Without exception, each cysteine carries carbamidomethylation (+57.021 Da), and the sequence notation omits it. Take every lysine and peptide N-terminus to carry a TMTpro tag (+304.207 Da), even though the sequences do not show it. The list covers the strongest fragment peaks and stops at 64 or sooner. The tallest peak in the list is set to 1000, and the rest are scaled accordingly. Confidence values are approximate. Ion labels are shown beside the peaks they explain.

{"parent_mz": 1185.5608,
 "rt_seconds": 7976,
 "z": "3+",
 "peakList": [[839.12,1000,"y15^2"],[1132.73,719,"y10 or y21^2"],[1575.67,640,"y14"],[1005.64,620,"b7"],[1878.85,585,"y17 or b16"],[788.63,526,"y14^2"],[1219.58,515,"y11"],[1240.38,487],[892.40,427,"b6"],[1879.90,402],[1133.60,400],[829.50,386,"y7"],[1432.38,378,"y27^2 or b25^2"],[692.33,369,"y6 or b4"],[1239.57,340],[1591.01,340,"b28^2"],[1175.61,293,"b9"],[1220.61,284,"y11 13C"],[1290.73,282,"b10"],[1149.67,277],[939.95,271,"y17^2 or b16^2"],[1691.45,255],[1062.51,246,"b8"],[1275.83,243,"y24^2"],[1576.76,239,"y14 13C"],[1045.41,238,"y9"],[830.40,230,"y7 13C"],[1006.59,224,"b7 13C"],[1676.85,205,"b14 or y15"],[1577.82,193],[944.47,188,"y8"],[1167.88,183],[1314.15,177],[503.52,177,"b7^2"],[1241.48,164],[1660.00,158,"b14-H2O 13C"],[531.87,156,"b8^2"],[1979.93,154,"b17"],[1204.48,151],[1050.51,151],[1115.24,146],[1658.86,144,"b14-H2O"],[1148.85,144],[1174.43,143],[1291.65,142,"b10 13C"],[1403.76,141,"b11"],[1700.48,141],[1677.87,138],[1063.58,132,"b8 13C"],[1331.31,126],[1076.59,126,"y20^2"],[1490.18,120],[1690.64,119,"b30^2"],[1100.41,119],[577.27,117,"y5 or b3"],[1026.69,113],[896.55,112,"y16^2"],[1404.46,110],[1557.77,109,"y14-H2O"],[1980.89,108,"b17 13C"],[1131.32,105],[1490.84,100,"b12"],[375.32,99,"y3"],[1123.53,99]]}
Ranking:
1) SNADSLIGLDLSSVSDTPCVSSTDHDSDTVR - confident, 99%
Modified residues: only the fixed ones | Chemical formula: C138[13C]7H237N39[15N]2O60S | Theoretical neutral mass: 3553.6651 Da | Bond coverage: 16 of 30 | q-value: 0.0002 | Protein match: Zinc finger FYVE domain-containing protein 16 (ZFYVE16, Q7Z3T8) | Residues: 156-186 | Organism: Homo sapiens | Order not fixed by the main ion series: S1-L6, S13-S15, P18-V20, H25-D28, T29-V30

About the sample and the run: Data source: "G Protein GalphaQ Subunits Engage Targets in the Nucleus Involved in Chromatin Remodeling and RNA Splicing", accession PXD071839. Organism(s): Homo sapiens. Proteins were subjected to digestion with trypsin. Instrument = Orbitrap Fusion; fragmentation = CID. MS2 resolution: low (0.5 m/z tolerance).